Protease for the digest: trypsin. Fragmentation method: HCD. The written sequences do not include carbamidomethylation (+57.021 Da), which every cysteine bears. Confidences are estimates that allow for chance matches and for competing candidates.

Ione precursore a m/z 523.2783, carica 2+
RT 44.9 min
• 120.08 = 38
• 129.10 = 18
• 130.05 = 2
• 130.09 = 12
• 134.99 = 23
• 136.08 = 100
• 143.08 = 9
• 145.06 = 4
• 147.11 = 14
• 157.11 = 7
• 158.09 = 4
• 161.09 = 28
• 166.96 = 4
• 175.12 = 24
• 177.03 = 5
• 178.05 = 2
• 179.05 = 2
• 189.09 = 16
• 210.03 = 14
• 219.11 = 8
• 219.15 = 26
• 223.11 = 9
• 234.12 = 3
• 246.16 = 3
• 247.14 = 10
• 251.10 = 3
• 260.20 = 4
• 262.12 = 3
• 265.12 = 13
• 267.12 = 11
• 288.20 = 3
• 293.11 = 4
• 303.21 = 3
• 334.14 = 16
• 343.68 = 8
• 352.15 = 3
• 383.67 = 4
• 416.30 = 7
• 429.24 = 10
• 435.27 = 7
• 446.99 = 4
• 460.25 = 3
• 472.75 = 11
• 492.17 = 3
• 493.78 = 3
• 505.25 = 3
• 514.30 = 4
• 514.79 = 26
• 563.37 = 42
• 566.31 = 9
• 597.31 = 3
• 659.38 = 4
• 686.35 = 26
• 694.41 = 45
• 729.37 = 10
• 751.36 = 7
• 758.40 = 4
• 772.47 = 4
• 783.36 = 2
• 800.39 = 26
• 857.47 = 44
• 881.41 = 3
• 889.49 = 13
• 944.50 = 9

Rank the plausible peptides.
TSYMFLRK - secure

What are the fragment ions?
120.08 imm. F, 129.10 y1-H2O+, 130.09 y1-NH3+, 136.08 imm. Y, 147.11 y1+, 161.09 a2+, 189.09 b2+, 223.11 int(SY-CO), 251.10 int(SY), 303.21 y2+, 334.14 b3-H2O+, 352.15 b3+, 416.30 y3+, 429.24 y6++, 472.75 y7++, 563.37 y4+, 694.41 y5+, 857.47 y6+, 944.50 y7+

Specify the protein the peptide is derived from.
[Pyruvate dehydrogenase (acetyl-transferring)] kinase isozyme 3, mitochondrial (PDK3, Q15120), residues 44 to 51.

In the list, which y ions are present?
y1, y2, y3, y4, y5, y6 and y7.

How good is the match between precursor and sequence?
Calculated m/z 523.2786 implies an error of -0.6 ppm.

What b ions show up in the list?
b2 and b3.